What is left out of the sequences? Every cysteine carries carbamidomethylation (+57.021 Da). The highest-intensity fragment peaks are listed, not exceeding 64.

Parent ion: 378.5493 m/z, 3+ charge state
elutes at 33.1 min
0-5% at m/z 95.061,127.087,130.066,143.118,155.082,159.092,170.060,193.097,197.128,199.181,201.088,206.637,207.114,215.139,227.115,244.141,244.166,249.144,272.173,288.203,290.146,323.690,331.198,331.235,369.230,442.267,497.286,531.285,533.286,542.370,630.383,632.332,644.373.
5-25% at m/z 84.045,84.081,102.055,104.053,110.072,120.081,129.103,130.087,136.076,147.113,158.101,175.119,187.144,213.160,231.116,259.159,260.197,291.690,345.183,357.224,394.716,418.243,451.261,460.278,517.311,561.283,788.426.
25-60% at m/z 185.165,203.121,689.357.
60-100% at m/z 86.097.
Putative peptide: SRLM[Oxidation]GLEALK
How sure: near certain, 99%
Modifications: oxidation on M4 | Molecular formula: C48H88N14O15S | Monoisotopic mass: 1132.6274 Da | Precursor mass error: -1.2 ppm | Share of listed intensity explained: 45% | Bond coverage: 8 of 9 | Residues whose order the peaks leave open: S1-R2
What each peak is: 86.097 imm(L/I), 129.103 y1-H2O, 104.053 imm(M), 84.081 imm(K-NH3), 147.113 y1, 561.283 b5, 130.087 y1-NH3, 357.224 b3, 460.278 y4, 84.045 imm(E-H2O), 260.197 y2, 102.055 imm(E), 442.267 y4-H2O, 630.383 y6, 533.286 a5, 331.235 y3, 244.141 b2, 497.286 b5-CH4SO, 227.115 b2-NH3

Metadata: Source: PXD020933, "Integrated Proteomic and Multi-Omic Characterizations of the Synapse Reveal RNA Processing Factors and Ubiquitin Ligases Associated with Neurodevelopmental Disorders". Species listed for the study: Homo sapiens and Mus musculus. Conditions of this sample: strain: hiPSC-derived induced neurons; material: induced neurons; time: 3 weeks; extract: postsynaptic density fraction. Digest: trypsin. MS2 spectra: HCD, acquired on Q Exactive.